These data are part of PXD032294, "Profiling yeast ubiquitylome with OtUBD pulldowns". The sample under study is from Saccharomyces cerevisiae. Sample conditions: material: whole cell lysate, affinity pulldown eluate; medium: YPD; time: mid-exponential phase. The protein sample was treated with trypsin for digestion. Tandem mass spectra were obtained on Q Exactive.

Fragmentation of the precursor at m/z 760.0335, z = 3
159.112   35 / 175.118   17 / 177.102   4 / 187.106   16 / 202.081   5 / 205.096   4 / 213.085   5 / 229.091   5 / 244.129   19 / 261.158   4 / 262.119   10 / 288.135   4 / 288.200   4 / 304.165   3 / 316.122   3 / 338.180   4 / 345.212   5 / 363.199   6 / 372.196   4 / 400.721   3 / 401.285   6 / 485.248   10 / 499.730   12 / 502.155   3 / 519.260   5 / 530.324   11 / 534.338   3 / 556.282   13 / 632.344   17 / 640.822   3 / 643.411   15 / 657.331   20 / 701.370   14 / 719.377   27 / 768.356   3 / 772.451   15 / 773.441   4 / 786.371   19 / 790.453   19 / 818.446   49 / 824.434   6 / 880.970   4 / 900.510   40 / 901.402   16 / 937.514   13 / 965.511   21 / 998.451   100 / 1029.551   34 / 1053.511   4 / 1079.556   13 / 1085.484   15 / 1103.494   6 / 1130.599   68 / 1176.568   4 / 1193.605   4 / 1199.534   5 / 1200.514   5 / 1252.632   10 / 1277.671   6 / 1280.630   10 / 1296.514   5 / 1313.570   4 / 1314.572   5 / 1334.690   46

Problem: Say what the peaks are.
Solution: 998.45 is y8 | 818.45 is b7 | 159.11 is int. SV-28 | 719.38 is b6 | 965.51 is b8 | 657.33 is y5 | 790.45 is a7 | 786.37 is y6 | 175.12 is y1 | 632.34 is b5 | 187.11 is int. SV | 901.40 is y7 | 1085.48 is y9 | 701.37 is b6-18 | 1079.56 is b9 | 937.51 is a8 | 556.28 is y4 | 499.73 is y8^2 | 485.25 is y3 | 1252.63 is a11 | 1280.63 is b11 | 262.12 is int. FN | 229.09 is int. NN | 1199.53 is y10 | 202.08 is int. NS | 213.09 is int. PD | 1314.57 is y11 M+1 | 519.26 is b4 | 372.20 is b3 | 1193.61 is b10 | 338.18 is y2 | 1313.57 is y11 | 1176.57 is b10-17 | 261.16 is int. FL | 316.12 is int. NNS | 640.82 is b11^2 | 768.36 is y6-18 | 400.72 is b7-18^2

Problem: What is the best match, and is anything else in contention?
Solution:
  RSQFLSVFNNSPDETAFYR (confident)

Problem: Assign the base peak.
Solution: mz=998.451; ion=y8; description=the last 8 residues (PDETAFYR), charge 1+

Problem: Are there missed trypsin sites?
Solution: No cut occurred after R1, so the count is 1.

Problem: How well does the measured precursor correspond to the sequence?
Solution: The calculated m/z is 760.0344, so the error is -1.2 ppm.

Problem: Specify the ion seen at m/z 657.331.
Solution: Peak m/z 657.331 -> y5: the last 5 residues (TAFYR), charge 1+.